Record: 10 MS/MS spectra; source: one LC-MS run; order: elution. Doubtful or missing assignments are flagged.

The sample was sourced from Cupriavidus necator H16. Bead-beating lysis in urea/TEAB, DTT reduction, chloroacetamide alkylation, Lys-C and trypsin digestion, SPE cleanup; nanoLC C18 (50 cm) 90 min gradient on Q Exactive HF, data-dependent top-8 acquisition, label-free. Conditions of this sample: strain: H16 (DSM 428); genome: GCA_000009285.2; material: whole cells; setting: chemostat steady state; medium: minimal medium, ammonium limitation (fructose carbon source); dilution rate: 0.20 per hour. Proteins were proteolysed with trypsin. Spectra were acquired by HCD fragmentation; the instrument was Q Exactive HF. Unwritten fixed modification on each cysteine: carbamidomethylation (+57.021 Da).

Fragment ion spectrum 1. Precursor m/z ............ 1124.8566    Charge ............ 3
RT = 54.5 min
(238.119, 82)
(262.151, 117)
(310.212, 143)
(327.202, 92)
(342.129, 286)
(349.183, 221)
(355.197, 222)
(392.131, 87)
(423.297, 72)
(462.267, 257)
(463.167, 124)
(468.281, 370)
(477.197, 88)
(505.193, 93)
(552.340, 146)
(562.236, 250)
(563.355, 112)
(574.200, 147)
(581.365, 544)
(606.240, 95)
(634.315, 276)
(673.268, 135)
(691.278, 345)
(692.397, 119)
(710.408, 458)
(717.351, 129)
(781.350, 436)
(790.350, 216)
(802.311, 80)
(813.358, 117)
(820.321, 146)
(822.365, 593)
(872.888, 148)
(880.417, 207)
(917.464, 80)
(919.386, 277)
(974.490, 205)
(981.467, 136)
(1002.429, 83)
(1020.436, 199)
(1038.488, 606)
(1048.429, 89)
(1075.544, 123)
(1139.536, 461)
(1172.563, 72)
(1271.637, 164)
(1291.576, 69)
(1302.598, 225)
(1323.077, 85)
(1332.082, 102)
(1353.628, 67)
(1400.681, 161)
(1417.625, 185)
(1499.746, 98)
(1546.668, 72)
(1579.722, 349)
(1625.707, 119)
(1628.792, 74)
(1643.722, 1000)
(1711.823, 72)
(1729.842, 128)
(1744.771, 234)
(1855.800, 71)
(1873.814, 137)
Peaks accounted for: 262.151 [y2] | 349.183 [y3] | 462.267 [y4] | 634.315 [y6] | 781.350 [y7] | 880.417 [y8] | 981.467 [y9] | 1038.488 [y10] | 1139.536 [y11] | 1302.598 [y12] | 1417.625 [y13] | 1546.668 [y14] | 1643.722 [y15] | 822.365 [y15 2+] | 1744.771 [y16] | 872.888 [y16 2+] | 1873.814 [y17] | 1332.082 [y24 2+] | 355.197 [b4] | 468.281 [b5] | 581.365 [b6] | 710.408 [b7] | 1172.563 [b11] | 1271.637 [b12] | 1400.681 [b13] | 1499.746 [b14] | 1628.792 [b15] | 1729.842 [b16] | 717.351 [y7-CH4SO] | 917.464 [y9-CH4SO] | 974.490 [y10-CH4SO] | 1075.544 [y11-CH4SO] | 1353.628 [y13-CH4SO] | 1579.722 [y15-CH4SO] | 1625.707 [y15-H2O] | 813.358 [y15-H2O 2+] | 1855.800 [y17-H2O] | 1323.077 [y24-H2O 2+] | 238.119 [b3-H2O] | 563.355 [b6-H2O] | 692.397 [b7-H2O] | 1711.823 [b16-H2O] | 327.202 [a4] | 310.212 [internal-PVL] | 342.129 [internal-PED] | 392.131 [internal-PMM(+31.99)] | 423.297 [internal-PVLL] | 463.167 [internal-PMM(+31.99)A] | 505.193 [internal-PEDY] | 552.340 [internal-PVLLE] | 562.236 [internal-PMM(+31.99)AV] | 606.240 [internal-PEDYT] | 691.278 [internal-PMM(+31.99)AVE]
Peptide candidates:
1) ASPVLLEPMM(+31.99)AVEVETPEDYTGTVM(+15.99)GDLSSR (45%)
2) ASPVLLEPM(+31.99)MAVEVETPEDYTGTVM(+15.99)GDLSSR (45%)
Protein's organism: Cupriavidus necator | Observed mass: 3371.548 Da

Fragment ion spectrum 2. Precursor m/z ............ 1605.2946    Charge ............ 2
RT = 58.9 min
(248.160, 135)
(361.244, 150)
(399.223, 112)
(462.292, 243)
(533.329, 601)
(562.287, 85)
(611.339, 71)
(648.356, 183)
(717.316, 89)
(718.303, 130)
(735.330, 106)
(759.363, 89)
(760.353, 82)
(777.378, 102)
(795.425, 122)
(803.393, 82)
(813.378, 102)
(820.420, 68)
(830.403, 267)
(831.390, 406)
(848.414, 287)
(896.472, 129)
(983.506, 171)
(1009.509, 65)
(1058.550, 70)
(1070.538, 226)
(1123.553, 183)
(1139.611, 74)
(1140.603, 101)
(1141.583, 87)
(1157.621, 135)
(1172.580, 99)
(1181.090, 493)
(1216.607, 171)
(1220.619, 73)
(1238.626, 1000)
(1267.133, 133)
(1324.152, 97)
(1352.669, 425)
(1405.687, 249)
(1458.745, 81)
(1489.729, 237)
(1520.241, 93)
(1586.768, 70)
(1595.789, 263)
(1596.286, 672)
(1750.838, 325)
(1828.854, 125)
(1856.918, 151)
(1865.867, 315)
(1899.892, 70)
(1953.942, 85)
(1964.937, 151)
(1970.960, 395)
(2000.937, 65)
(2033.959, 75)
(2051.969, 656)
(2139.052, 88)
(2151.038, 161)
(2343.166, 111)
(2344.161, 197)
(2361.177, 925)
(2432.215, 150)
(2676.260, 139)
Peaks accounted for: 248.160 [y2] | 361.244 [y3] | 462.292 [y4] | 533.329 [y5] | 648.356 [y6] | 795.425 [y7] | 896.472 [y8] | 983.506 [y9] | 1070.538 [y10] | 1141.583 [y11] | 1238.626 [y12] | 1352.669 [y13] | 1489.729 [y14] | 1750.838 [y16] | 1865.867 [y17] | 1964.937 [y18] | 2051.969 [y19] | 2151.038 [y20] | 2361.177 [y22] | 1181.090 [y22 2+] | 2432.215 [y23] | 1216.607 [y23 2+] | 1267.133 [y24 2+] | 1324.152 [y25 2+] | 1405.687 [y26 2+] | 399.223 [b4] | 562.287 [b5] | 777.378 [b7] | 848.414 [b8] | 1058.550 [b10] | 1157.621 [b11] | 1458.745 [b14] | 1856.918 [b17] | 1970.960 [b18] | 2139.052 [b20] | 2676.260 [b25] | 1123.553 [y11-H2O] | 1220.619 [y12-H2O] | 2033.959 [y19-H2O] | 2343.166 [y22-H2O] | 2344.161 [y22-NH3] | 1172.580 [y22-NH3 2+] | 759.363 [b7-H2O] | 760.353 [b7-NH3] | 830.403 [b8-H2O] | 831.390 [b8-NH3] | 1139.611 [b11-H2O] | 1140.603 [b11-NH3] | 1953.942 [b18-NH3] | 820.420 [a8] | 1595.789 [prec-H2O 2+] | 1596.286 [prec-NH3 2+] | 611.339 [internal-PLVSVD]
Peptide candidates:
1) GILDYNTAPLVSVDFNHNPASSTFDATLTK at M+1 (99%)
Mods: none | Observed mass: 3208.575 Da (M+1 peak)

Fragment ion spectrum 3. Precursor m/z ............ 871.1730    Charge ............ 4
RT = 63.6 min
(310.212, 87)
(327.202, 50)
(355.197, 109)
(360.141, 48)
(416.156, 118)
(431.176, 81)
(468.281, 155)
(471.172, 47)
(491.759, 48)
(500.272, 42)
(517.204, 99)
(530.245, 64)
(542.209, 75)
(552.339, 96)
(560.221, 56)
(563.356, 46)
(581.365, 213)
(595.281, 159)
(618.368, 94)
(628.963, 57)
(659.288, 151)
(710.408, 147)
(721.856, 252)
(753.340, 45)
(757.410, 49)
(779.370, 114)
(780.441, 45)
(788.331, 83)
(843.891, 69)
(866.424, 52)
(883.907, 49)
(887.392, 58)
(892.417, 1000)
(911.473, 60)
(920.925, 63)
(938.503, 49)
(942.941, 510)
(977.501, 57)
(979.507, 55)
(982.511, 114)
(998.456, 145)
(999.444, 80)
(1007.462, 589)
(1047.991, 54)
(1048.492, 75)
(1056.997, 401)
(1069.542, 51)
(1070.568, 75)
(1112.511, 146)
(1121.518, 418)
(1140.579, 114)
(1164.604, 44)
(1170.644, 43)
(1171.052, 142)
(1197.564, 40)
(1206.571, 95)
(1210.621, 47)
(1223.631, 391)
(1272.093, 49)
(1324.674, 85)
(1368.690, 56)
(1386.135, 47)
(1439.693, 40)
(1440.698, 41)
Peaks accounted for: 618.368 [y5] | 721.856 [y13 2+] | 779.370 [y14 2+] | 843.891 [y15 2+] | 892.417 [y16 2+] | 595.281 [y16 3+] | 942.941 [y17 2+] | 628.963 [y17 3+] | 1007.462 [y18 2+] | 1056.997 [y19 2+] | 1121.518 [y20 2+] | 1171.052 [y21 2+] | 1206.571 [y22 2+] | 1272.093 [y23 2+] | 1386.135 [y25 2+] | 355.197 [b4] | 468.281 [b5] | 581.365 [b6] | 710.408 [b7] | 938.503 [b9] | 1069.542 [b10] | 1140.579 [b11] | 1368.690 [b13] | 883.907 [y16-NH3 2+] | 998.456 [y18-H2O 2+] | 1047.991 [y19-H2O 2+] | 1048.492 [y19-NH3 2+] | 1112.511 [y20-H2O 2+] | 1197.564 [y22-H2O 2+] | 563.356 [b6-H2O] | 327.202 [a4] | 866.424 [prec-H2O 4+] | 310.212 [internal-PVL] | 360.141 [internal-PMM] | 431.176 [internal-PMMA] | 530.245 [internal-PMMAV] | 552.339 [internal-PVLLE] | 659.288 [internal-PMMAVE]
Peptide candidates:
1) ASPVLLEPMMAVEVETPEDYTGTVMGDLSSRR at M+1 (99%)
Mods: none | Protein's organism: Cupriavidus necator | Observed mass: 3480.663 Da (M+1 peak)

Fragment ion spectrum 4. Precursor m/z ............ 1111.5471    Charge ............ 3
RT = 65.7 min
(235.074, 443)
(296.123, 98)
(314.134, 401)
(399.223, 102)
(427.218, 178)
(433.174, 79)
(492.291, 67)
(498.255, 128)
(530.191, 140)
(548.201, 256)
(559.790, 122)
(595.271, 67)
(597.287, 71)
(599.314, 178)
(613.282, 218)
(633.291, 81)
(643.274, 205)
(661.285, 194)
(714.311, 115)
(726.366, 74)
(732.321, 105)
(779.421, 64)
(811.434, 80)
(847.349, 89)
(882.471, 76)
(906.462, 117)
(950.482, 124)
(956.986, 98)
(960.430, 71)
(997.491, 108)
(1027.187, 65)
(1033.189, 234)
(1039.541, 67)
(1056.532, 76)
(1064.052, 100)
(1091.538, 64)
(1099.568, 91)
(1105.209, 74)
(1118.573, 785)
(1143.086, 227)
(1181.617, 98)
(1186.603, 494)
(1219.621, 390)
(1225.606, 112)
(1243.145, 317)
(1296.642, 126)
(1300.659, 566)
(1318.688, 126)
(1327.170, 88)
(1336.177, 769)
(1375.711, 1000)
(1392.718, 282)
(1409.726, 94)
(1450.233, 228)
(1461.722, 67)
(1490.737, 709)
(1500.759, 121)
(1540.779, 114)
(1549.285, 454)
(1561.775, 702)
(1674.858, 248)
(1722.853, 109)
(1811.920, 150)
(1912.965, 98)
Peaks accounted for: 492.291 [y4] | 779.421 [y6] | 950.482 [y8] | 1118.573 [y10] | 559.790 [y10 2+] | 1219.621 [y11] | 1318.688 [y12] | 1375.711 [y13] | 1490.737 [y14] | 1561.775 [y15] | 1674.858 [y16] | 1811.920 [y17] | 906.462 [y17 2+] | 1912.965 [y18] | 956.986 [y18 2+] | 1064.052 [y20 2+] | 1099.568 [y21 2+] | 1143.086 [y22 2+] | 1186.603 [y23 2+] | 1243.145 [y24 2+] | 1300.659 [y25 2+] | 1336.177 [y26 2+] | 1392.718 [y27 2+] | 1450.233 [y28 2+] | 1500.759 [y29 2+] | 1549.285 [y30 2+] | 1033.189 [y30 3+] | 235.074 [b2] | 433.174 [b4] | 548.201 [b5] | 661.285 [b6] | 732.321 [b7] | 847.349 [b8] | 960.430 [b9] | 1327.170 [y26-H2O 2+] | 1540.779 [y30-NH3 2+] | 530.191 [b5-H2O] | 597.287 [b6-CH4SO] | 643.274 [b6-H2O] | 714.311 [b7-H2O] | 633.291 [a6] | 1105.209 [prec-H2O 3+] | 296.123 [internal-PTD-H2O] | 314.134 [internal-PTD] | 427.218 [internal-PTDL] | 498.255 [internal-PTDLA] | 613.282 [internal-PTDLAD]
Peptide candidates:
1) M(+15.99)SPTDLADLSSATLTHLAN(+0.98)GVTPAGNWTGLFR at M+1 (90%)
Mods: oxidation on M1 and deamidation on N19 | Protein's organism: Cupriavidus necator | Observed mass: 3331.619 Da (M+1 peak)

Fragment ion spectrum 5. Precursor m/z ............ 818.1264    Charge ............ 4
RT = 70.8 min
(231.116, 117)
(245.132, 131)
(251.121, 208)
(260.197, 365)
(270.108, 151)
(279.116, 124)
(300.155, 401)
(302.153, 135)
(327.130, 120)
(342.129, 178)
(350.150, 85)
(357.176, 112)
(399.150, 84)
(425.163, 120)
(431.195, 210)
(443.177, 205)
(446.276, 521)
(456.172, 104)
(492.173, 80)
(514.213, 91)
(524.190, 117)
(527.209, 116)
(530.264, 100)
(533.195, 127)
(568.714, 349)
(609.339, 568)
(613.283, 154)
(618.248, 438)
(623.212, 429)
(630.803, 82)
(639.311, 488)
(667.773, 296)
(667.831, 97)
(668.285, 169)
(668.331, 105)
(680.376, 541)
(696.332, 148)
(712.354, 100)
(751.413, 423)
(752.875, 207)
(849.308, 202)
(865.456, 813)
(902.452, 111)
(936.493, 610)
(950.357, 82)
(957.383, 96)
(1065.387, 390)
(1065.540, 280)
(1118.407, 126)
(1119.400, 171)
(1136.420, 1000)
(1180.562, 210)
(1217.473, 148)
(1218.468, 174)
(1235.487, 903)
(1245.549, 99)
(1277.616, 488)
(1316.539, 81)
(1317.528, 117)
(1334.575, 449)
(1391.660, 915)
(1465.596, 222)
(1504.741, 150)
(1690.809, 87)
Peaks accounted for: 260.197 [y2] | 446.276 [y3] | 609.339 [y4] | 680.376 [y5] | 751.413 [y6] | 865.456 [y7] | 936.493 [y8] | 1065.540 [y9] | 1180.562 [y10] | 1277.616 [y11] | 639.311 [y11 2+] | 1391.660 [y13] | 696.332 [y13 2+] | 1504.741 [y14] | 752.875 [y14 2+] | 1690.809 [y16] | 902.452 [y17 2+] | 279.116 [b2] | 623.212 [b5] | 849.308 [b7] | 950.357 [b8] | 1065.387 [b9] | 1136.420 [b10] | 1235.487 [b11] | 1465.596 [b13] | 630.803 [y11-NH3 2+] | 1118.407 [b10-H2O] | 1119.400 [b10-NH3] | 1217.473 [b11-H2O] | 1218.468 [b11-NH3] | 1316.539 [b12-H2O] | 1317.528 [b12-NH3] | 251.121 [a2] | 231.116 [internal-VM] | 245.132 [internal-MI] | 270.108 [internal-GPD] | 300.155 [internal-IGE] | 302.153 [internal-MIG] | 327.130 [internal-GGPD] | 342.129 [internal-DPE] | 350.150 [internal-YW] | 357.176 [internal-GEIG] | 399.150 [internal-GPDE] | 431.195 [internal-MIGE] | 443.177 [internal-DPET] | 492.173 [internal-FNDD] | 514.213 [internal-PETDA] | 527.209 [internal-PDEAN] | 613.283 [internal-PETDAV]
Peptide candidates:
1) MFNDDPETDAVVMIGEIGGPDEANAAYWIK at M+1 (99%)
Mods: none | Protein's organism: Cupriavidus necator | Observed mass: 3268.476 Da (M+1 peak)

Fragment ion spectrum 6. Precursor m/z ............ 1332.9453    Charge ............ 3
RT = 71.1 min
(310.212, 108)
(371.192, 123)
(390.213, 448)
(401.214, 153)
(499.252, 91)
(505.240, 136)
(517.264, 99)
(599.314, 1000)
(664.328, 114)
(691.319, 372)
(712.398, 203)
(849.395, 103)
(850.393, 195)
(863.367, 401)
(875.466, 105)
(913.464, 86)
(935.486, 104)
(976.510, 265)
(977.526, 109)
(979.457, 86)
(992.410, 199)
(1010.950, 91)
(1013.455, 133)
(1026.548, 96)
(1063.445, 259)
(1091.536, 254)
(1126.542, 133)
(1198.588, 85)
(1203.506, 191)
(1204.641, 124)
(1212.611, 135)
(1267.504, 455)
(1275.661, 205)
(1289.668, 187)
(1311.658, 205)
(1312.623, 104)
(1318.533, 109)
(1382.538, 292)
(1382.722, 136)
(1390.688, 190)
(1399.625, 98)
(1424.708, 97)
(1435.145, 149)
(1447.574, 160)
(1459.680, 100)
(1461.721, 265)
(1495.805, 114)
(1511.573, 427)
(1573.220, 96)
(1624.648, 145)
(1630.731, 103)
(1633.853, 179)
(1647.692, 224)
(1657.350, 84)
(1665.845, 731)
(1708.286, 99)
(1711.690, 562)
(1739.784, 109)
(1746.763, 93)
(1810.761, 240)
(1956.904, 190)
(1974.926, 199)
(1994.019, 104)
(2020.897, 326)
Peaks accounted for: 390.213 [y3] | 505.240 [y4] | 691.319 [y5] | 863.367 [y7] | 992.410 [y8] | 1063.445 [y9] | 1267.504 [y11] | 1382.538 [y12] | 1511.573 [y13] | 1624.648 [y14] | 1711.690 [y15] | 1810.761 [y16] | 2020.897 [y18] | 1010.950 [y18 2+] | 1399.625 [y24 2+] | 1435.145 [y25 2+] | 1573.220 [y27 2+] | 1630.731 [y28 2+] | 1739.784 [y30 2+] | 517.264 [b5] | 664.328 [b6] | 850.393 [b8] | 1013.455 [b9] | 1126.542 [b10] | 1424.708 [b13] | 1974.926 [b17] | 1203.506 [y11-CH4SO] | 1318.533 [y12-CH4SO] | 1447.574 [y13-CH4SO] | 1647.692 [y15-CH4SO] | 1746.763 [y16-CH4SO] | 371.192 [b4-H2O] | 499.252 [b5-H2O] | 1956.904 [b17-H2O] | 979.457 [b17-NH3 2+] | 310.212 [internal-PIV]
Peptide candidates:
1) LSSTQFADYLANLCDKFPIVSIEDGM(+15.99)AEGDWDGWK at M+2 (99%)
Mods: oxidation on M26 | Protein's organism: Cupriavidus necator | Observed mass: 3995.814 Da (M+2 peak)

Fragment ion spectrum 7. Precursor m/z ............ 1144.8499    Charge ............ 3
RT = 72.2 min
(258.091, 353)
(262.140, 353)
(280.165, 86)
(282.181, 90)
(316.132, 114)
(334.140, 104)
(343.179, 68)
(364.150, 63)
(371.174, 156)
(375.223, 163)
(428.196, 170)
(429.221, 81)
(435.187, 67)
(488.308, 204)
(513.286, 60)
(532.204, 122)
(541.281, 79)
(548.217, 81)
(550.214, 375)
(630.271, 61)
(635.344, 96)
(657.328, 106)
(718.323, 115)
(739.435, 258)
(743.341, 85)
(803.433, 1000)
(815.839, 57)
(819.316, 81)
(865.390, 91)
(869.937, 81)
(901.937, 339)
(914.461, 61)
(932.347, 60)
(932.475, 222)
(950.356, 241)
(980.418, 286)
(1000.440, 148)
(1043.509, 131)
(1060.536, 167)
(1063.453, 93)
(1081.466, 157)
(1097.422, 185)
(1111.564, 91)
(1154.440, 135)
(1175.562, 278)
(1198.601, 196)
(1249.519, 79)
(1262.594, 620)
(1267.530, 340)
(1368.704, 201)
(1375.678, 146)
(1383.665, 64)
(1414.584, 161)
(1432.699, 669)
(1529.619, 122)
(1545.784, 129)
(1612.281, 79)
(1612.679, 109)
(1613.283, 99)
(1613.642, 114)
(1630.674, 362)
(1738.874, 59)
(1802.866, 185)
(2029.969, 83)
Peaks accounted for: 262.140 [y2] | 375.223 [y3] | 488.308 [y4] | 635.344 [y5] | 803.433 [y7] | 932.475 [y8] | 1060.536 [y9] | 1175.562 [y10] | 1262.594 [y11] | 1375.678 [y12] | 1432.699 [y13] | 1545.784 [y14] | 1802.866 [y16] | 901.937 [y16 2+] | 334.140 [b3] | 435.187 [b4] | 550.214 [b5] | 819.316 [b8] | 950.356 [b9] | 1097.422 [b10] | 1154.440 [b11] | 1267.530 [b12] | 1529.619 [b14] | 1630.674 [b15] | 739.435 [y7-CH4SO] | 914.461 [y8-H2O] | 1043.509 [y9-NH3] | 1111.564 [y10-CH4SO] | 1198.601 [y11-CH4SO] | 1368.704 [y13-CH4SO] | 1738.874 [y16-CH4SO] | 869.937 [y16-CH4SO 2+] | 316.132 [b3-H2O] | 532.204 [b5-H2O] | 932.347 [b9-H2O] | 1249.519 [b12-H2O] | 1613.642 [b15-NH3] | 258.091 [internal-PC] | 364.150 [internal-FDT] | 371.174 [internal-PCI] | 428.196 [internal-PCIG] | 541.281 [internal-PCIGL] | 548.217 [internal-PN(+0.98)GMF] | 657.328 [internal-PAM(+15.99)LID]
Peptide candidates:
1) FGETDPN(+0.98)GMFGLFDTPCIGLSDQEPAM(+15.99)LIDK (95%)
Mods: deamidation on N7 and oxidation on M27 | Protein's organism: Cupriavidus necator | Observed mass: 3431.528 Da

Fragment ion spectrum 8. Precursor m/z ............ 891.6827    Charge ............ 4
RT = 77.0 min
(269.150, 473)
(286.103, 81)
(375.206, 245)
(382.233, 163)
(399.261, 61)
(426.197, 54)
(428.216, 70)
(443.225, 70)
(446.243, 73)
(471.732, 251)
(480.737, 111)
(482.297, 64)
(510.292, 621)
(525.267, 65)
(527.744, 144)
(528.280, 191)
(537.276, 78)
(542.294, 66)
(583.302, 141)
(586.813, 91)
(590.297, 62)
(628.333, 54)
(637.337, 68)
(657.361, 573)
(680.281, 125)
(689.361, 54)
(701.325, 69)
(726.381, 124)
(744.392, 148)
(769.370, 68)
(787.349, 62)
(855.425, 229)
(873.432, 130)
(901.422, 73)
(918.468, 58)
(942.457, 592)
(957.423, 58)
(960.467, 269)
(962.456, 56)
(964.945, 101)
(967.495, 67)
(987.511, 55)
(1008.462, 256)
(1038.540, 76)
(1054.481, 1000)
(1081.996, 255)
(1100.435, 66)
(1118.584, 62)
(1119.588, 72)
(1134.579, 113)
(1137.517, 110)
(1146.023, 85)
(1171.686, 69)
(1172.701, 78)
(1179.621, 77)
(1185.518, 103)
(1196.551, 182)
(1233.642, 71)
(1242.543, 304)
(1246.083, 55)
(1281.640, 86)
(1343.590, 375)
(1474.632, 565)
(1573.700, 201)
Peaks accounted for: 375.206 [y3] | 446.243 [y4] | 583.302 [y5] | 769.370 [y7] | 957.423 [y9] | 1054.481 [y10] | 527.744 [y10 2+] | 1185.518 [y11] | 1242.543 [y12] | 1343.590 [y13] | 1474.632 [y14] | 1573.700 [y15] | 787.349 [y15 2+] | 964.945 [y19 2+] | 1008.462 [y20 2+] | 1081.996 [y21 2+] | 1146.023 [y22 2+] | 1196.551 [y23 2+] | 1246.083 [y24 2+] | 269.150 [b2] | 382.233 [b3] | 510.292 [b4] | 657.361 [b5] | 744.392 [b6] | 873.432 [b7] | 960.467 [b8] | 1137.517 [y22-NH3 2+] | 726.381 [b6-H2O] | 855.425 [b7-H2O] | 942.457 [b8-H2O] | 482.297 [a4]
Peptide candidates:
1) (+26.02)-IELQFSESLVTQFSGANLVMTGMPGMADHAPMK (90%)
Mods: an acetaldehyde adduct on the N-terminus | Protein's organism: Cupriavidus necator | Observed mass: 3562.702 Da

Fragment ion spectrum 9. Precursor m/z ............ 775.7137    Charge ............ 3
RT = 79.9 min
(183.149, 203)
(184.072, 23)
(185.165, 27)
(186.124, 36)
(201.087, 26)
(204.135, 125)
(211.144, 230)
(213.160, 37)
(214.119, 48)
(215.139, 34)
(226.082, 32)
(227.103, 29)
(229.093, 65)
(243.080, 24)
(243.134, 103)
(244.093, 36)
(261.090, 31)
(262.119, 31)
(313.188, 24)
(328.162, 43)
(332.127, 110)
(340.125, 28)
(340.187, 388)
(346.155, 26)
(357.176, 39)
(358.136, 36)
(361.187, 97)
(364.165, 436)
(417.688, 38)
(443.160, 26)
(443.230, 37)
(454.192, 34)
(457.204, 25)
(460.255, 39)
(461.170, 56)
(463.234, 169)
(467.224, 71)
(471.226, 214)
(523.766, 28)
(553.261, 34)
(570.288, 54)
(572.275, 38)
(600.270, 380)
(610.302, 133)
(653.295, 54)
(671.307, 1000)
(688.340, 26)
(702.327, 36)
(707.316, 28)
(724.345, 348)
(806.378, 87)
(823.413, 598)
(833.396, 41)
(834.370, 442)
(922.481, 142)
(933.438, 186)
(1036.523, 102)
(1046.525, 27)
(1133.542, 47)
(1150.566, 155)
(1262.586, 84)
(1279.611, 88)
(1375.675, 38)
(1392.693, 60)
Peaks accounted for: 204.135 [y2] | 364.165 [y3] | 463.234 [y4] | 610.302 [y5] | 724.345 [y6] | 823.413 [y7] | 922.481 [y8] | 1036.523 [y9] | 1150.566 [y10] | 1279.611 [y11] | 1392.693 [y12] | 211.144 [b2] | 340.187 [b3] | 471.226 [b4] | 600.270 [b5] | 671.307 [b6] | 834.370 [b7] | 933.438 [b8] | 1046.525 [b9] | 186.124 [y2-H2O] | 346.155 [y3-H2O] | 707.316 [y6-NH3] | 1133.542 [y10-NH3] | 1262.586 [y11-NH3] | 1375.675 [y12-NH3] | 688.340 [y12-NH3 2+] | 653.295 [b6-H2O] | 183.149 [a2] | 443.230 [a4] | 572.275 [a5] | 806.378 [a7] | 185.165 [internal-VL-CO] | 201.087 [internal-AE] | 213.160 [internal-VL] | 214.119 [internal-NV] | 215.139 [internal-LE-CO] | 226.082 [internal-EN-H2O] | 229.093 [internal-NN] | 243.080 [internal-EM-H2O] | 243.134 [internal-LE] | 244.093 [internal-EN] | 261.090 [internal-EM] | 262.119 [internal-NF] | 313.188 [internal-NVV] | 328.162 [internal-NNV] | 332.127 [internal-AEM] | 340.125 [internal-ENN-H2O] | 357.176 [internal-LEN] | 358.136 [internal-ENN] | 361.187 [internal-VNF] | 457.204 [internal-ENNV] | 460.255 [internal-VVNF] | 461.170 [internal-AEME]
Peptide candidates:
1) (+26.02)-LAEMEAYVLENNVVNFVCGK (90%)
Mods: an acetaldehyde adduct on the N-terminus | Protein's organism: Cupriavidus necator | Observed mass: 2324.119 Da

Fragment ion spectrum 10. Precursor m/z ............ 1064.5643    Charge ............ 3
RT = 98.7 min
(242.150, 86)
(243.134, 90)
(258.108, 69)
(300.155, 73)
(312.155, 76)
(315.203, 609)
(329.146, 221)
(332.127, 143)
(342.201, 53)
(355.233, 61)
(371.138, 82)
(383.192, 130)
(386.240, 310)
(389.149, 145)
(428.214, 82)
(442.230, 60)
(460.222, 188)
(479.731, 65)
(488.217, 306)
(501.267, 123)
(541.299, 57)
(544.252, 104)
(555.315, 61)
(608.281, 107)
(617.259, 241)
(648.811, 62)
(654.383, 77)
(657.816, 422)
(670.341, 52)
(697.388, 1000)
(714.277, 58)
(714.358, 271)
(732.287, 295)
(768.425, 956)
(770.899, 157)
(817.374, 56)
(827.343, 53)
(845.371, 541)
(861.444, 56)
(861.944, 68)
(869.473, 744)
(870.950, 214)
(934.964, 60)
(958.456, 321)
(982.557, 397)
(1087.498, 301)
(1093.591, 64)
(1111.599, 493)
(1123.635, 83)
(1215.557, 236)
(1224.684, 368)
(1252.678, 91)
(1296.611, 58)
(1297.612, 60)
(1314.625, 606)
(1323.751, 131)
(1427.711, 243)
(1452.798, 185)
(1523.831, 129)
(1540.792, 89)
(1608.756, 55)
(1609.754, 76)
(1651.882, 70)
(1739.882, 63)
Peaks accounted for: nothing assigned
Peptide candidates: unidentified
Observed mass: 3190.671 Da